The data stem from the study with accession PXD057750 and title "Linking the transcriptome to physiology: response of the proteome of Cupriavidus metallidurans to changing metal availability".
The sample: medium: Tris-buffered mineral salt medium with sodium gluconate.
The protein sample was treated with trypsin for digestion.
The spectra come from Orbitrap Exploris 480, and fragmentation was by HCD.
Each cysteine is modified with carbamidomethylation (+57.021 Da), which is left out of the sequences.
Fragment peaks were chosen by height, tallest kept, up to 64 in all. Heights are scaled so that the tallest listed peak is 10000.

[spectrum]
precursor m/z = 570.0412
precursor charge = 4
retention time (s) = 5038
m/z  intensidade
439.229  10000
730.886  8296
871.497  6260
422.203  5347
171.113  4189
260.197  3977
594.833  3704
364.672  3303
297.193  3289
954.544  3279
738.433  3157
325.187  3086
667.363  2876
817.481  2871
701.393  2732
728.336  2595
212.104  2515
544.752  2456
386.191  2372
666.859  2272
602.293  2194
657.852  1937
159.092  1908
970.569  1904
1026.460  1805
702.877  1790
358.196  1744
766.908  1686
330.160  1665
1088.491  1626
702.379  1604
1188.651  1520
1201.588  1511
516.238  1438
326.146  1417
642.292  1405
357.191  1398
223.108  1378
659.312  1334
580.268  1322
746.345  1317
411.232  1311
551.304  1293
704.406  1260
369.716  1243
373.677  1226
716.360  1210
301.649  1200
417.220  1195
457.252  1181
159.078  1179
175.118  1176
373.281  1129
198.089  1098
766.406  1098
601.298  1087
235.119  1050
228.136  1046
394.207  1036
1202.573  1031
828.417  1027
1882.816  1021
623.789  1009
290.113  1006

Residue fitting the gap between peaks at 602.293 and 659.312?
Peak-to-peak difference 57.019; matches glycine (G), residue mass 57.021.

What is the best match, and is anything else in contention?
PGGINYGSAGAGSPHHLAMELLK (prob. 99%)

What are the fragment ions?
| m/z | ion |
|---|---|
| 260.20 | y(2) |
| 373.28 | y(3) |
| 704.41 | y(6) |
| 817.48 | y(7) |
| 954.54 | y(8) |
| 1188.65 | y(10) |
| 594.83 | y(10)++ |
| 666.86 | y(12)++ |
| 702.38 | y(13)++ |
| 730.89 | y(14)++ |
| 766.41 | y(15)++ |
| 212.10 | b(3) |
| 325.19 | b(4) |
| 439.23 | b(5) |
| 602.29 | b(6) |
| 659.31 | b(7) |
| 746.35 | b(8) |
| 657.85 | y(12)-H2O++ |
| 422.20 | b(5)-NH3 |
| 642.29 | b(7)-NH3 |
| 728.34 | b(8)-H2O |
| 297.19 | a(4) |
| 411.23 | a(5) |
| 159.08 | int(SA) |
| 171.11 | int(GI) |
| 228.14 | int(IN) |
| 235.12 | int(PH) |
| 667.36 | y(12)++ iso1 |
| 702.88 | y(13)++ iso1 |
| 766.91 | y(15)++ iso1 |

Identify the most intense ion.
Peak m/z 439.229 -> b(5): the first 5 residues (PGGIN), charge 1+.

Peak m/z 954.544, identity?
The peak at m/z 954.544 is the ion y(8), which here means the last 8 residues (HLAMELLK), charge 1+.